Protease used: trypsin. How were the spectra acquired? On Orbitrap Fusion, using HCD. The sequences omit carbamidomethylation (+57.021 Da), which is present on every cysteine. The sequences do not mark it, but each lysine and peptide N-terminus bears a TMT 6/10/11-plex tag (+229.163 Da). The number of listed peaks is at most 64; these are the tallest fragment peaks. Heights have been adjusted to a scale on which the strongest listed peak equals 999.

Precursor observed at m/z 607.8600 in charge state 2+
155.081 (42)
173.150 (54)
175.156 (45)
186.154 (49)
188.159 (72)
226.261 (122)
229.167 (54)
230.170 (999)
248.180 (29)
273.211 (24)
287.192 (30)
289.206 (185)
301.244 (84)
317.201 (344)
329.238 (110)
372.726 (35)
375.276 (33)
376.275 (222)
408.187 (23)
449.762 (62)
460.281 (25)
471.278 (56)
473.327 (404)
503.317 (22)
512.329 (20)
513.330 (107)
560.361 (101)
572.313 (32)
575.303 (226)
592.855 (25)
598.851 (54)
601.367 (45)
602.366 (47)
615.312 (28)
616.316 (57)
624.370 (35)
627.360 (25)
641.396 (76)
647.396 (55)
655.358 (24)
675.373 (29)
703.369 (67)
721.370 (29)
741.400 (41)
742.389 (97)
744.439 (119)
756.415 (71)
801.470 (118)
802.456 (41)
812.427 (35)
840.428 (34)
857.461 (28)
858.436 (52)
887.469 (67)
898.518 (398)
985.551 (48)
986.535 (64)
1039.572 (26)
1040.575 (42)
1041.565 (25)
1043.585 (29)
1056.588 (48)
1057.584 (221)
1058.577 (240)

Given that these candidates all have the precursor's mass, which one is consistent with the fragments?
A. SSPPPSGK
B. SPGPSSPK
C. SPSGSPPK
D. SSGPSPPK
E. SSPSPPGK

It's B: SPGPSSPK.

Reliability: very high
Assigned peaks: 230.170 is whole tag; 473.327 is y2; 898.518 is y7; 317.201 is b1; 376.275 is y1; 289.206 is a1; 744.439 is y5; 801.470 is y6; 560.361 is y3; 742.389 is b6; 449.762 is y7(2+); 471.278 is b3; 647.396 is y4; 598.851 is precursor-H2O(2+); 372.726 is y5(2+); 655.358 is b5